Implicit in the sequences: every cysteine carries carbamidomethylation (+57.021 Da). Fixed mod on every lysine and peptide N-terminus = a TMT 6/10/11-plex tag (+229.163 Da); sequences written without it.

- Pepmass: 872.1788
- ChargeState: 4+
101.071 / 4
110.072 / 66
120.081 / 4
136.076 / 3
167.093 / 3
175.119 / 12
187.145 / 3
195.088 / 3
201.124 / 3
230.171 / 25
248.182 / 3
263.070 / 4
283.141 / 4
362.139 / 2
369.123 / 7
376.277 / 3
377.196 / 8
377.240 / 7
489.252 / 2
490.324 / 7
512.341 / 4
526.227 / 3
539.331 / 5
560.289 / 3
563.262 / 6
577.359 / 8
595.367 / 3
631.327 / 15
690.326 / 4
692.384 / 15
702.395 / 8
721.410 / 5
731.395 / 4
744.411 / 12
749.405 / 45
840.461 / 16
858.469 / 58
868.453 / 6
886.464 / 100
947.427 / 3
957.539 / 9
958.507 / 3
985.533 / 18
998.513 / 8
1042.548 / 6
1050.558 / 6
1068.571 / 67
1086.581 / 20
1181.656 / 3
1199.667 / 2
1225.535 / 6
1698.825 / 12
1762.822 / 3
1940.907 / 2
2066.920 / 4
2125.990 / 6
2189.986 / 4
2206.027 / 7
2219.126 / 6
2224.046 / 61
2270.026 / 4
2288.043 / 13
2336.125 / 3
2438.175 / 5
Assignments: 101.071 [Q immonium], 110.072 [H immonium], 120.081 [F immonium], 167.093 [int(GH-CO)], 175.119 [y(1)], 195.088 [int(GH)], 201.124 [int(LS)], 230.171 [intact tag], 263.070 [int(DM(ox))], 283.141 [int(PGQ)], 362.139 [int(ETM)], 377.196 [y(3)], 377.240 [b(1)], 490.324 [b(2)], 526.227 [int(PGQQD)], 577.359 [b(3)], 692.384 [b(4)], 721.410 [a(5)], 731.395 [b(5)-H2O], 749.405 [b(5)], 858.469 [a(6)], 868.453 [b(6)-H2O], 886.464 [b(6)], 957.539 [a(7)], 985.533 [b(7)], 1068.571 [b(8)-H2O], 1086.581 [b(8)], 1181.656 [b(9)-H2O], 1199.667 [b(9)], 1225.535 [y(10)-CH4SO], 1940.907 [y(14)-CH4SO], 2125.990 [y(16)-CH4SO], 2189.986 [y(16)], 2270.026 [y(17)-NH3], 2336.125 [y(18)-CH4SO]
Candidates, best first:
#1 FLSN(deam)GHVTIPGQQDKDM(ox)FQETMEAMR	low, 50%
#2 FLSN(deam)GHVTIPGQQDKDMFQETM(ox)EAMR	very low, 35%
Source protein: Myosin-9 (MYH9, P35579); Location: 302-327; Species: Homo sapiens; Neutral mass: 3484.686 Da

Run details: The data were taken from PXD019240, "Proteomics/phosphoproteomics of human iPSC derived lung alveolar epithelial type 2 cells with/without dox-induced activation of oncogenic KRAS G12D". Source species: Homo sapiens. The sample: strain: iPSC line with NKX2-1 GFP and SFTPC tdTomato reporters; material: iPSC-derived alveolar epithelial type 2 cells; genotype: doxycycline-inducible KRAS G12D in AAVS1; extract: whole proteome; tmt mix: doxycycline vs vehicle. The proteins were cleaved with trypsin. Spectra from Q Exactive HF-X. Note that fragments of known charge are reported as if singly charged.